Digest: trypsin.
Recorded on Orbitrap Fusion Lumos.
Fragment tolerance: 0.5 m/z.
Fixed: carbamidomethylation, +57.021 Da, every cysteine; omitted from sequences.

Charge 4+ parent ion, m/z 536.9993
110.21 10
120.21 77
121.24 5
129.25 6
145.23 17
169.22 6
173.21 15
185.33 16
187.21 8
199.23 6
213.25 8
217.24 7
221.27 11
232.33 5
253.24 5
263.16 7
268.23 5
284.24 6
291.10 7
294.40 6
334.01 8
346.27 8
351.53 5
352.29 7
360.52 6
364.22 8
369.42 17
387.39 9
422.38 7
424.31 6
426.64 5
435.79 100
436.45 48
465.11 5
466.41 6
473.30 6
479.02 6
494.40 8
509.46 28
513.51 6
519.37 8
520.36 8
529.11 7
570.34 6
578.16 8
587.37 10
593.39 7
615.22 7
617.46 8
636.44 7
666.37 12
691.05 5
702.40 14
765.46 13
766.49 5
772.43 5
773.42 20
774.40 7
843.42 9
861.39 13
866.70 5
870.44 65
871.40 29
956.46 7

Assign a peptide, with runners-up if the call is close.
ATLQHDVFDTFPADW[+31.9898]HGR (very likely)

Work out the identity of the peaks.
y7(2+) = 435.79; Imm-F = 120.21; y7 = 870.44; y7 isotope = 871.40; y8(2+) = 509.46; y6 = 773.42; y3 = 369.42; a2 = 145.23; y3(2+) = 185.33; b2 = 173.21; y5 = 702.40; b7 = 765.46; b6 = 666.37; Imm-H = 110.21; y4 = 587.37; y6(2+) = 387.39; y14(3+) = 578.16; y10(2+) = 617.46; y6 isotope = 774.40; y4-NH3 = 570.34; y2 = 232.33; y11(2+) = 691.05; b3-H2O = 268.23; y14(2+) = 866.70; b7 isotope = 766.49

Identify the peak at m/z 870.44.
Peak at m/z 870.44, assigned y7: the last 7 residues (PADWHGR), charge 1+.

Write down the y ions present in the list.
y2, y3, y4, y5, y6, y7, y8, y10, y11 and y14.